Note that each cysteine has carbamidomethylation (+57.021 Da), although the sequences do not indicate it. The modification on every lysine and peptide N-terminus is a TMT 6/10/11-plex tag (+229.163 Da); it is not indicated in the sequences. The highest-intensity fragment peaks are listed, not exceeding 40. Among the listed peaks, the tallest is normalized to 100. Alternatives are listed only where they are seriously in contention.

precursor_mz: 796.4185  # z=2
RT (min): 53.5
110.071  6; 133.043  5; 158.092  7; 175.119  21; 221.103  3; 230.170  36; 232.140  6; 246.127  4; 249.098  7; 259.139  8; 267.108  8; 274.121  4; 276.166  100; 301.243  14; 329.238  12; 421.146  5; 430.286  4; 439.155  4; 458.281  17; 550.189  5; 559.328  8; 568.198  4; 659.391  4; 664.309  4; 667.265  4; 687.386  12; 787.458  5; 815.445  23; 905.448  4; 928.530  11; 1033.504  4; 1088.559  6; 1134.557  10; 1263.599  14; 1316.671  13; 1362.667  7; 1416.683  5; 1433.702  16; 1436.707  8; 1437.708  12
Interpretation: VETQQLCLDTR 99%
Formula: C63[13C]4H115N18[15N]O23S | Calculated monoisotopic mass: 1590.8238 Da | Precursor mass error: -0.9 ppm | Explained intensity: 77% | Cleavages seen: 9 of 10 | Protein: Eukaryotic translation initiation factor 3 subunit A (eIF3a, Q9VN25) | Protein positions: 227-237 | Taxon: Drosophila melanogaster | Residues the ladder does not order: L8-D9
Matched peaks:
110.071  6 <?>; 133.043  5 <imm C(cam)>; 158.092  7 <y1-NH3>; 175.119  21 <y1>; 221.103  3 <?>; 230.170  36 <cleaved tag>; 232.140  6 <?>; 246.127  4 <internal LC-CO>; 249.098  7 <?>; 259.139  8 <y2-NH3>; 267.108  8 <?>; 274.121  4 <internal LC>; 276.166  100 <y2>; 301.243  14 <a1>; 329.238  12 <b1>; 421.146  5 <?>; 430.286  4 <a2>; 439.155  4 <?>; 458.281  17 <b2>; 550.189  5 <?>; 559.328  8 <b3>; 568.198  4 <?>; 659.391  4 <a4>; 664.309  4 <y5>; 667.265  4 <?>; 687.386  12 <b4>; 787.458  5 <?>; 815.445  23 <b5>; 905.448  4 <y7>; 928.530  11 <b6>; 1033.504  4 <y8>; 1088.559  6 <b7>; 1134.557  10 <y9>; 1263.599  14 <y10>; 1316.671  13 <b9>; 1362.667  7 <?>; 1416.683  5 <?>; 1433.702  16 <?>; 1436.707  8 <?>; 1437.708  12 <?>

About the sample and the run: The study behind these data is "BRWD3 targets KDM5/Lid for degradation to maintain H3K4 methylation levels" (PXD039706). Biological source: Drosophila melanogaster. Sample conditions: material: embryos; time: 18-24 h after egg laying; extract: anti-HA immunoprecipitation; mixed conditions: BRWD3-HA IP and Oregon-R control IP, 3 replicates each. The proteins were cleaved with trypsin. Spectra were recorded on Orbitrap Fusion using HCD fragmentation.